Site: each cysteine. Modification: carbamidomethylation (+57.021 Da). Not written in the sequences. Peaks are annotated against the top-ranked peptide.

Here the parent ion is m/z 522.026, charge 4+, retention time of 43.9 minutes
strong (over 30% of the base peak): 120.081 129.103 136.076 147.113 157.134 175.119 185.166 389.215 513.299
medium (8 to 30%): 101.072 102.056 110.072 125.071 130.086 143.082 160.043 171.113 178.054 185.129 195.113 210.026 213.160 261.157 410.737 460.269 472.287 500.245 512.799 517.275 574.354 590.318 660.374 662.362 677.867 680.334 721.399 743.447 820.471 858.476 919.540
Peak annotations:
y1 147.11
y2 261.16
y4 389.22
y4(2+) 195.11
y5 517.28
y6 680.33
b7 721.40
b8 820.47
b8(2+) 410.74
b9 919.54
b9(2+) 460.27
y1-H2O 129.10
y1-NH3 130.09
y5-NH3 500.25
b2-NH3(2+) 125.07
internal GI 171.11
internal LV-CO 185.17
internal LV 213.16
immonium Q 101.07
immonium H 110.07
immonium Y 136.08
Sequences that fit:
1. KHGIDGLVVIGGDGSYQGANK | fairly high
Calculated mass: 2084.0651 Da
Share of listed intensity explained: 56%
Bond coverage: 8 of 20
Order taken from the database: K1-L7, I10-S15, G18-A19

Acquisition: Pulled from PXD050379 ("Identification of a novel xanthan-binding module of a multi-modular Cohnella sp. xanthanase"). The analysed material came from Cohnella sp. Sample details: strain: 56 VKM B-36720; genome: JAZDQE000000000; material: culture supernatant (secretome); extract: in-gel tryptic digest. Digestion: trypsin. Acquired on Q Exactive HF with HCD.